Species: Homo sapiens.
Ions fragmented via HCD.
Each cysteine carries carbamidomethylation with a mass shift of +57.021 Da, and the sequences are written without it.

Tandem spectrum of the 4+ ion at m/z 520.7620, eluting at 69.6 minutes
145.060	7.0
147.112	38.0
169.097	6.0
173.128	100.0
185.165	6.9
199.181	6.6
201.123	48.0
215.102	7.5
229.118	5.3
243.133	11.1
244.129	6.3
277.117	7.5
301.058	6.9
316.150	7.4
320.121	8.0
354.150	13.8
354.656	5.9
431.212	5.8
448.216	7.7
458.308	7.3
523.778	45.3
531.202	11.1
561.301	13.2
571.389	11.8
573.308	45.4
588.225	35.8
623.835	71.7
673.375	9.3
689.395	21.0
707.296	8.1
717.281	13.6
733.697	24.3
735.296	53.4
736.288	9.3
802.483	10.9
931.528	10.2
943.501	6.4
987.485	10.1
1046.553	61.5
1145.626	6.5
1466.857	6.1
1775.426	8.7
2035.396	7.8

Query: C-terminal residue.
Lysine (K)

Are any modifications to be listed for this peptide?
No reportable modification.

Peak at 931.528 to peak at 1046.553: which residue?
The peaks are 115.025 apart, matching aspartate (D) with residue mass 115.027.

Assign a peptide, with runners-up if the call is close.
DGDKDGFVTVDELKDWIK
Est. probability: 0.99
Runners-up: nothing close

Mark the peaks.
145.06 = a2, 147.11 = y1, 173.13 = internal VT-CO, 201.12 = internal VT, 215.10 = internal VD, 243.13 = internal EL, 244.13 = internal DK, 316.15 = internal TVD, 320.12 = internal DGF, 448.22 = internal KDGF, 523.78 = y8++, 531.20 = b5, 561.30 = y4, 573.31 = y9++, 588.23 = b6, 623.84 = y10++, 673.38 = y11++, 689.40 = y5, 707.30 = a7, 717.28 = b7-H2O, 735.30 = b7, 802.48 = y6, 931.53 = y7, 1046.55 = y8, 1145.63 = y9

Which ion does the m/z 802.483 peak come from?
m/z 802.483, ion y6, the last 6 residues (LKDWIK), charge 1+.

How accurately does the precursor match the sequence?
That is an error of +1.4 ppm, since the calculated m/z is 520.7613.

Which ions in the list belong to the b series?
b5, b6 and b7.

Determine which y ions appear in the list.
y1, y4, y5, y6, y7, y8, y9, y10 and y11.